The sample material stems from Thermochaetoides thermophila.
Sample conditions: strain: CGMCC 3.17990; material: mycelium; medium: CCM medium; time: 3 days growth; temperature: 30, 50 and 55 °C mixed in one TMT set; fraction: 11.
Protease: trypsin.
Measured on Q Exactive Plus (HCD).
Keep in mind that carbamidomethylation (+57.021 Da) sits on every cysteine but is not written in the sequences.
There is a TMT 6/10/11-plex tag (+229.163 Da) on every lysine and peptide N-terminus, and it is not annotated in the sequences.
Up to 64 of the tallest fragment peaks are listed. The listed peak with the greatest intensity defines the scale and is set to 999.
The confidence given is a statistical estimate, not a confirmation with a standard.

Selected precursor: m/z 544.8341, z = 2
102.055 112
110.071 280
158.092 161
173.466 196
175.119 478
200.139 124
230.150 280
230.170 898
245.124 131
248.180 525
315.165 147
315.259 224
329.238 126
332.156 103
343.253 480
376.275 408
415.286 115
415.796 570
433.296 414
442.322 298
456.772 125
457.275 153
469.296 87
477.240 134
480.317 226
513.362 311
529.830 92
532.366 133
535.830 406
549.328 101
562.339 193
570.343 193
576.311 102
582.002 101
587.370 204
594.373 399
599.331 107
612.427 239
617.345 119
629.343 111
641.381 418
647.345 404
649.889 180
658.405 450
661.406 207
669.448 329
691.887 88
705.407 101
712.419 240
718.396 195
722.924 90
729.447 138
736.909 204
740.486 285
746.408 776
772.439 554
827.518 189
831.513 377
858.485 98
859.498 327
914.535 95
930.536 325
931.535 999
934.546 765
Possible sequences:
1) LVAVGASSR, probability 99%
Modifications: only the fixed ones; Elemental formula: C44[13C]4H86N13[15N]O14; Theoretical neutral mass: 1087.6552 Da; Precursor mass error: -1.5 ppm; Matched intensity: 35%; Neutral mass: 1087.654 Da; Order not fixed by the main ion series: none
Fragment annotation:
230.17 cleaved tag
746.41 y8
343.25 b1
175.12 y1
535.83 prec-18^2
647.35 y7
669.45 b5
513.36 b3
442.32 b2
740.49 b6
612.43 b4
315.26 a1
827.52 b7
158.09 y1-17
315.17 internal VGAS
477.24 y5
245.12 y2-17
332.16 y3-17
576.31 y6